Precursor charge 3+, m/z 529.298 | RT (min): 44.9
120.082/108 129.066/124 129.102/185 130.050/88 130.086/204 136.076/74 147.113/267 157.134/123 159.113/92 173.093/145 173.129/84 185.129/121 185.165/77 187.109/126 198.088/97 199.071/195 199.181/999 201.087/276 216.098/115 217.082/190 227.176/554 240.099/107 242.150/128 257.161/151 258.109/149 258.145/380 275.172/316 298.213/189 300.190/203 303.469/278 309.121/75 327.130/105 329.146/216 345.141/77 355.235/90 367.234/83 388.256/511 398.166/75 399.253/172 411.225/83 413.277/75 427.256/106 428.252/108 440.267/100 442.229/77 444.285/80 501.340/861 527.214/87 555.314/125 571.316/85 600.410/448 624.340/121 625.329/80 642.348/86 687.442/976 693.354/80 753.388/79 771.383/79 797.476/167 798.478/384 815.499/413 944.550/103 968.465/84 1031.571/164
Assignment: LLAEQSEQSVLLQK
Match probability: 0.99
Formula: C69H120N18O24; Matched intensity: 84%; Backbone bonds with an ion: 12 of 13; Species: Drosophila melanogaster
Assigned peaks: y1-H2O 129.102, y1-NH3 130.086, y1 147.113, internal LA-CO 157.134, internal SV-CO 159.113, internal AE-CO 173.093, internal LA 185.129, internal SV 187.109, internal QS-H2O 198.088, internal SE-H2O 199.071, a2 199.181, internal AE 201.087, internal QS 216.098, internal SE 217.082, b2 227.176, internal EQ-H2O 240.099, internal LQ 242.150, y2-H2O 257.161, internal EQ 258.109, y2-NH3 258.145, y2 275.172, b3 298.213, internal SVL 300.190, internal EQS-H2O 327.130, internal AEQ 329.146, internal EQS 345.141, internal LLQ 355.235, y3 388.256, internal SVLL 413.277, b4 427.256, internal QSVL 428.252, internal LAEQ 442.229, y4 501.340, b5 555.314, y10-H2O^2 571.316, y5 600.410, b6-H2O 624.340, b6 642.348, y6 687.442, b7 771.383, y7-NH3 798.478, y7 815.499, y8 944.550, b9-H2O 968.465, y9 1031.571

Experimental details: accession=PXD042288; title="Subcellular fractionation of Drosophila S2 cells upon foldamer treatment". The sample was taken from Drosophila melanogaster. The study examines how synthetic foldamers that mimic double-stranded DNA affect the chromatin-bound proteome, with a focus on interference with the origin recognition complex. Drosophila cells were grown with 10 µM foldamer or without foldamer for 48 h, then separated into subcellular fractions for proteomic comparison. Experimental condition: material: cultured cells; medium: Schneider's Drosophila medium; time: 48 h. Digestion enzyme: trypsin. Acquired on Q Exactive HF with HCD.